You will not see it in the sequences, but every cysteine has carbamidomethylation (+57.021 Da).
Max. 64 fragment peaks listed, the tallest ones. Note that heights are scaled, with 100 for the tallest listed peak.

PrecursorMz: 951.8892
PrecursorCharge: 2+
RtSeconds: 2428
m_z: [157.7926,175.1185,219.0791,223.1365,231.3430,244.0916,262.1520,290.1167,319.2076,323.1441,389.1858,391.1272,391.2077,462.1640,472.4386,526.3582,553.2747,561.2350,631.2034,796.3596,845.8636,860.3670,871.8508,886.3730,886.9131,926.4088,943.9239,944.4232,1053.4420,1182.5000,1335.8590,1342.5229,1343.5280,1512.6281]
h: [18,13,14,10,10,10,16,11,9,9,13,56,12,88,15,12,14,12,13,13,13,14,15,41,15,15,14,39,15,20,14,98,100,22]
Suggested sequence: [Carbamyl]-EAM[Oxidation]AVCEQEQDYQSR [0.90]
Explained intensity: 64% | Bond coverage: 10 of 14 | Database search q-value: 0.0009 | Protein: Bacterial ferritin (bfrA, P24602) | Organism: Synechocystis sp. | Precursor neutral mass: 1901.764 Da | Stretches of unproven order: E1-A2, Q8-E9, Q10-D11, Y12-Q13
Matched peaks:
175.1185 y1
262.1520 y2
553.2747 y4
796.3596 y6
1053.4420 y8
1182.5000 y9
1342.5229 y10
1512.6281 y12
244.0916 b2
391.1272 b3
462.1640 b4
561.2350 b5
219.0791 AM[Oxidation] internal
290.1167 AM[Oxidation]A internal
389.1858 AM[Oxidation]AV internal
1343.5280 y10 iso1

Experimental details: Taxon: Synechocystis sp. PCC 6803 substr. GT-S. The study aims to model the structure of the cyanobacterial phycobilisome core and its coupling to the photosystems. Isolated phycobilisome core preparations were cross-linked with an isotope-coded cross-linker, and the cross-links were identified by mass spectrometry. The cross-link restraints were combined with homology modeling. Sample details: treatment: BS3 chemical cross-linking. The proteins were cleaved with trypsin. The mass spectrometer was Q Exactive HF.